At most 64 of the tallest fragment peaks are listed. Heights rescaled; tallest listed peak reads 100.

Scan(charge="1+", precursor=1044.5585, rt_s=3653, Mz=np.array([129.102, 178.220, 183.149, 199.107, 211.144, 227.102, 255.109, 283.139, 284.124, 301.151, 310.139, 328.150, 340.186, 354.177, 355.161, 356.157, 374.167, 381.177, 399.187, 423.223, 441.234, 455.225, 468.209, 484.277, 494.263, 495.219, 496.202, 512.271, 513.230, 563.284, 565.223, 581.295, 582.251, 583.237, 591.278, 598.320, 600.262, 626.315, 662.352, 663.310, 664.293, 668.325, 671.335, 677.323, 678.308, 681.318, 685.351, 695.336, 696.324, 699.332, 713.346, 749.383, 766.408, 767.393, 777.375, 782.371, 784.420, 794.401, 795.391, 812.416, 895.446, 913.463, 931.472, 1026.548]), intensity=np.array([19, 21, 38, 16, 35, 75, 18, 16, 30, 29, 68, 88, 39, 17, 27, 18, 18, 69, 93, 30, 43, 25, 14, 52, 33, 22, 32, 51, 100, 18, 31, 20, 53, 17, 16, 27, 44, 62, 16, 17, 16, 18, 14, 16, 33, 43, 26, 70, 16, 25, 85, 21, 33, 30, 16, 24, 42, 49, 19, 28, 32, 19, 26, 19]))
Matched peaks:
931.472 → y9
211.144 → b2
340.186 → b3
441.234 → b4
512.271 → b5
626.315 → b6
713.346 → b7
812.416 → b8
913.463 → b9
494.263 → b5-H2O
695.336 → b7-H2O
696.324 → b7-NH3
794.401 → b8-H2O
795.391 → b8-NH3
895.446 → b9-H2O
183.149 → a2
484.277 → a5
598.320 → a6
685.351 → a7
784.420 → a8
1026.548 → prec-H2O
283.139 → NSV-H2O internal
301.151 → NSV internal
310.139 → PET-H2O internal
328.150 → PET internal
374.167 → TANS internal
399.187 → PETA internal
513.230 → PETAN internal
600.262 → PETANS internal
Proposed peptide: LPETANSVTL, 0.99
Formula: C45H77N11O17
Monoisotopic mass: 1043.5499 Da
Error: +1.3 ppm
Share of listed intensity explained: 58%
Backbone bonds with an ion: 9 of 9
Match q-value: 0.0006
Measured neutral mass: 1043.551 Da

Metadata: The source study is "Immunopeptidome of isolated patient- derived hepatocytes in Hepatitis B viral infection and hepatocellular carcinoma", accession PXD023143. Organism of origin: Homo sapiens. The sample: extract: HLA-I bound peptides (immunoprecipitation). No protease was added before measurement. The peptide ions were fragmented by HCD; the mass spectrometer was Orbitrap Fusion Lumos.